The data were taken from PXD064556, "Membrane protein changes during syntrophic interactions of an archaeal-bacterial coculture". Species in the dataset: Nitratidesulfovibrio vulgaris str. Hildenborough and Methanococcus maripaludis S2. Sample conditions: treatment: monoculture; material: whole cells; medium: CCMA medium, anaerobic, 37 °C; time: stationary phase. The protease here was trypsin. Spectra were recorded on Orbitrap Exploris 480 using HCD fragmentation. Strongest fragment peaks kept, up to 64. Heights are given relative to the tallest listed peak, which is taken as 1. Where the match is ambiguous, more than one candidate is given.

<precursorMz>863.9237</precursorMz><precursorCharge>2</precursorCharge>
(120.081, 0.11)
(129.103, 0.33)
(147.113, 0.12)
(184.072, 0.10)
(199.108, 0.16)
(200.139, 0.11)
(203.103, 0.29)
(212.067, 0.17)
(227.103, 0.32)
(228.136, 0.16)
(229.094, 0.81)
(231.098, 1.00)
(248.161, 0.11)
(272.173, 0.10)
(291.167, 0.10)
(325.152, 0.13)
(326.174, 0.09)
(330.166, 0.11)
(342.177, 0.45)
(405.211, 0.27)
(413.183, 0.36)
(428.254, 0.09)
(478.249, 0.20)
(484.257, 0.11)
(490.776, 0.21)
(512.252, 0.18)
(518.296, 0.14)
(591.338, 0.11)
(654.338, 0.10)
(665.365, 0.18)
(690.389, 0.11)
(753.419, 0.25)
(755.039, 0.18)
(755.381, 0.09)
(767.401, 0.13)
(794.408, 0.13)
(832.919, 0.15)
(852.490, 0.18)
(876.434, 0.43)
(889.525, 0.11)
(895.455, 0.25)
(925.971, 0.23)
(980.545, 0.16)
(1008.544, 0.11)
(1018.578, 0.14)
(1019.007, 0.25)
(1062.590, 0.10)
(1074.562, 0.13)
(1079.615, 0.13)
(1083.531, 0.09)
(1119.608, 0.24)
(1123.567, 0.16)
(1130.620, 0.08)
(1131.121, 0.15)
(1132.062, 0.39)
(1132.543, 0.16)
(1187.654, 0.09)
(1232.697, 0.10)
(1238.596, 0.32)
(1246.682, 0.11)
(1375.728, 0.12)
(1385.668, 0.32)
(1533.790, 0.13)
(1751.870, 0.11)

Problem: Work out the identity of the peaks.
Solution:
- 120.081: immonium F
- 129.103: y1-H2O
- 147.113: y1
- 212.067: b2-NH3
- 229.094: b2
- 291.167: y3
- 325.152: b3-NH3
- 342.177: b3
- 405.211: y4
- 518.296: y5
- 665.365: y6
- 794.408: y7
- 895.455: y8
- 1008.544: y9
- 1123.567: y10
- 1238.596: y11
- 1385.668: y12

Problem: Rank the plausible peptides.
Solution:
* NNLFDDLTEFINSGK (very high, 99%)
Apparently also in the isolation window: TEVPEWVSMSAEDIEAKIVEMAK (3+, m/z 864.76): b2 231.098, b3 330.166, y6 690.389, y8 889.525, y11 1246.682, y12 1375.728, y14 1533.790, y16 1751.870